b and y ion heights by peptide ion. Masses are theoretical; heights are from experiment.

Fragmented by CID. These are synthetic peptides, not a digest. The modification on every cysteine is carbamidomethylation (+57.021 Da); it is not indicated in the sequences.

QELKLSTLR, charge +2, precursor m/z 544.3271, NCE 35
{415.777, 500} [y7^2+]
{476.283, 750} [y4]
{589.367, 1000} [y5]
{717.462, 500} [y6]
{830.546, 750} [y7]

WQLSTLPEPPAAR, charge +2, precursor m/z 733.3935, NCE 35
{315.145, 170} [b2]
{369.201, 20} [y7^2+]
{414.246, 20} [y4]
{428.229, 140} [b3]
{476.267, 10} [y9^2+]
{511.299, 1000} [y5]
{515.261, 70} [b4]
{576.325, 60} [y11^2+]
{616.309, 100} [b5]
{640.341, 50} [y6]
{737.394, 50} [y7]
{850.478, 280} [y8]
{951.526, 190} [y9]
{955.488, 150} [b8]
{1038.558, 250} [y10]
{1151.642, 400} [y11]
{1220.631, 20} [b11]
{1291.668, 50} [b12]

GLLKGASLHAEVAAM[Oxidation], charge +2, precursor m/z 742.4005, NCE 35
{237.090, 70} [y2]
{284.197, 20} [b3]
{308.127, 100} [y3]
{370.737, 20} [b8^2+]
{407.196, 60} [y4]
{412.292, 30} [b4]
{439.266, 30} [b9^2+]
{469.313, 20} [b5]
{474.785, 20} [b10^2+]
{508.247, 20} [y10^2+]
{536.238, 40} [y5]
{539.306, 180} [b11^2+]
{540.350, 100} [b6]
{588.840, 160} [b12^2+]
{600.806, 80} [y12^2+]
{607.276, 70} [y6]
{624.359, 270} [b13^2+]
{627.382, 40} [b7]
{657.348, 90} [y13^2+]
{659.878, 1000} [b14^2+]
{857.419, 60} [y8]
{877.525, 150} [b9]
{944.451, 70} [y9]
{948.562, 100} [b10]
{1015.488, 30} [y10]
{1072.509, 180} [y11]
{1077.605, 160} [b11]
{1176.674, 310} [b12]
{1200.604, 30} [y12]
{1247.711, 170} [b13]
{1318.748, 90} [b14]

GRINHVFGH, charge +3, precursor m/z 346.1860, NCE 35
{156.077, 435} [y1]
{213.098, 141} [y2]
{214.130, 35} [b2]
{230.121, 129} [y4^2+]
{289.662, 1000} [b5^2+]
{298.651, 129} [y5^2+]
{327.214, 12} [b3]
{339.196, 459} [b6^2+]
{360.167, 847} [y3]
{412.730, 71} [b7^2+]
{441.257, 377} [b4]
{459.235, 529} [y4]
{578.316, 400} [b5]
{677.384, 12} [b6]

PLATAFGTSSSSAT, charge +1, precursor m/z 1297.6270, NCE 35
{452.199, 29} [y5]
{454.266, 14} [b5]
{539.231, 29} [y6]
{601.334, 130} [b6]
{640.278, 145} [y7]
{658.356, 87} [b7]
{697.300, 116} [y8]
{759.404, 145} [b8]
{844.368, 275} [y9]
{846.436, 87} [b9]
{915.405, 435} [y10]
{933.468, 116} [b10]
{1020.500, 130} [b11]
{1107.532, 203} [b12]
{1178.569, 1000} [b13]

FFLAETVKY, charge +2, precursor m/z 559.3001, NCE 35
{182.081, 150} [y1]
{295.144, 520} [b2]
{310.176, 140} [y2]
{408.228, 170} [b3]
{409.245, 70} [y3]
{412.232, 60} [y7^2+]
{468.763, 50} [b8^2+]
{479.265, 80} [b4]
{485.766, 20} [y8^2+]
{510.292, 110} [y4]
{608.308, 110} [b5]
{639.335, 190} [y5]
{709.356, 40} [b6]
{710.372, 450} [y6]
{808.424, 370} [b7]
{823.456, 1000} [y7]
{936.519, 250} [b8]
{970.524, 30} [y8]

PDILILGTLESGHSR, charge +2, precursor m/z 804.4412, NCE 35
{262.151, 23} [y2]
{326.171, 161} [b3]
{393.199, 34} [y7^2+]
{399.210, 34} [y3]
{439.255, 195} [b4]
{456.231, 115} [y4]
{528.775, 23} [y10^2+]
{543.263, 207} [y5]
{552.339, 276} [b5]
{641.859, 57} [y12^2+]
{665.423, 276} [b6]
{672.306, 253} [y6]
{698.401, 149} [y13^2+]
{717.385, 34} [b14^2+]
{722.445, 115} [b7]
{755.915, 23} [y14^2+]
{785.390, 230} [y7]
{823.492, 34} [b8]
{886.438, 218} [y8]
{936.576, 46} [b9]
{943.459, 1000} [y9]
{1056.543, 644} [y10]
{1065.619, 69} [b10]
{1152.651, 57} [b11]
{1169.627, 218} [y11]
{1209.672, 11} [b12]
{1282.711, 57} [y12]
{1346.731, 46} [b13]
{1433.763, 57} [b14]

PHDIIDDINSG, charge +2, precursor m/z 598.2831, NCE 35
{235.119, 40} [b2]
{277.114, 130} [y3]
{288.661, 20} [b5^2+]
{350.146, 30} [b3]
{390.198, 40} [y4]
{403.688, 20} [b7^2+]
{460.230, 100} [b8^2+]
{463.230, 70} [b4]
{505.225, 80} [y5]
{517.251, 430} [b9^2+]
{549.757, 70} [y10^2+]
{560.767, 1000} [b10^2+]
{576.314, 400} [b5]
{620.252, 90} [y6]
{691.341, 350} [b6]
{733.336, 70} [y7]
{806.368, 140} [b7]
{846.420, 10} [y8]
{919.452, 270} [b8]
{961.447, 20} [y9]
{1033.495, 140} [b9]